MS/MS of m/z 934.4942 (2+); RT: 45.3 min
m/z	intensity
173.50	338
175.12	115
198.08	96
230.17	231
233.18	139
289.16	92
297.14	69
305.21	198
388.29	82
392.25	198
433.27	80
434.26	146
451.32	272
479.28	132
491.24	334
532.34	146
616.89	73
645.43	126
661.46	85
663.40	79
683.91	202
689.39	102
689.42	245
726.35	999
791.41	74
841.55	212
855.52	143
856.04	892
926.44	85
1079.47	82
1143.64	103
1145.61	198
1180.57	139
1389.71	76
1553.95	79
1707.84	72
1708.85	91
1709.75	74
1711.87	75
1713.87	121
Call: [+304.2071]-SSPLPLQDGPGPEGGR
Estimated confidence: probable
Mods: a TMTpro tag on the N-terminus
Chemical formula: C74[13C]7H131N21[15N]2O27
Error: -1.2 ppm
Matched intensity: 29%
Backbone bonds with an ion: 6 of 15
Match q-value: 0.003
Residues the ladder does not order: P3-L4, P5-D8, G9-E13
Explained peaks: y8 = 726.35 | b4 = 689.42 | tag ion = 305.21 | b1 = 392.25 | b2 = 479.28 | y1 = 175.12 | y3 = 289.16 | y14 = 1389.71

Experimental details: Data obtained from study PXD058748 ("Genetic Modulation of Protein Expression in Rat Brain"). Organism of origin: Rattus norvegicus. Conditions of this sample: material: whole brain. Protein digestion was performed with trypsin. Spectra were recorded on Orbitrap Fusion using HCD fragmentation.